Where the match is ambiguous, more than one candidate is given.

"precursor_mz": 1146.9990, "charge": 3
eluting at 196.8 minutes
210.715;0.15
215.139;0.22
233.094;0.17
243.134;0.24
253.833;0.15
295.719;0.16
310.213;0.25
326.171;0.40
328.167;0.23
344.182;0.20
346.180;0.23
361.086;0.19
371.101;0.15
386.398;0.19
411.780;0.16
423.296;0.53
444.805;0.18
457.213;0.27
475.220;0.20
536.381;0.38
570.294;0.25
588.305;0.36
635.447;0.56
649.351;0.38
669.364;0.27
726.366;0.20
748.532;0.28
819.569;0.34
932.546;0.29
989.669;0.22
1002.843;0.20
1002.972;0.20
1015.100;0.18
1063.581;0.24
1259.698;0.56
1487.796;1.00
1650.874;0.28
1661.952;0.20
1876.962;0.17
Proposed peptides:
1. ELTMLVPLVIIVIALGIYPMPVMGLITTSVNK (very likely, 90%)
Theoretical neutral mass: 3437.9719 Da
Stretches of unproven order: E1-L2, V6-Y18, P19-M20, P21-V22, G24-I26, T27-K32
Fragment matches:
649.351 → y6
932.546 → y9
1063.581 → y10
1259.698 → y12
1487.796 → y14
243.134 → b2
344.182 → b3
475.220 → b4
588.305 → b5
326.171 → b3-H2O
457.213 → b4-H2O
570.294 → b5-H2O
669.364 → b6-H2O
215.139 → a2
233.094 → TM internal
310.213 → LVP internal
328.167 → MPV internal
346.180 → LTM internal
423.296 → LVPL internal
536.381 → PLVII internal
635.447 → PLVIIV internal

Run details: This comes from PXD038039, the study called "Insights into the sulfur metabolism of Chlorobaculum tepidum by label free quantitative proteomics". In terms of species, the sample is from Chlorobaculum tepidum TLS. Conditions of this sample: material: whole cell lysate; time: 20 hours post incubation. The peptides come from proteins digested with trypsin. Which fragmentation method? HCD.